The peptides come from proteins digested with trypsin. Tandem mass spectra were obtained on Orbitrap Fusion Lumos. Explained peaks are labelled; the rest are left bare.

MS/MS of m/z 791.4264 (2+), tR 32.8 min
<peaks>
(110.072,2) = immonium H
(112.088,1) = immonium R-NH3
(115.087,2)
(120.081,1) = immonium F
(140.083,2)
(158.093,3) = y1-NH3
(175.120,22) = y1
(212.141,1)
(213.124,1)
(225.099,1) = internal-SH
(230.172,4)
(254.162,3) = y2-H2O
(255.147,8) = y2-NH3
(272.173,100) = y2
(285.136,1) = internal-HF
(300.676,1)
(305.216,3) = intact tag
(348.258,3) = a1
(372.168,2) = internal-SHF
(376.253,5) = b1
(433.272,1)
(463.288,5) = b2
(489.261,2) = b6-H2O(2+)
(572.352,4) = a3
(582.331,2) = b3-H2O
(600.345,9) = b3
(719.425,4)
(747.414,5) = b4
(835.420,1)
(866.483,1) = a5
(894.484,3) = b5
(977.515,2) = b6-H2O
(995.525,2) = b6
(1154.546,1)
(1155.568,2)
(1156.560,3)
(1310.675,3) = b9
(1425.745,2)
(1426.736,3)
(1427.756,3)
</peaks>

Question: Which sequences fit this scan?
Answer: [TMTpro]-ASHFFTVTDPR (high, 99%)

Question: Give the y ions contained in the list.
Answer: y1 and y2.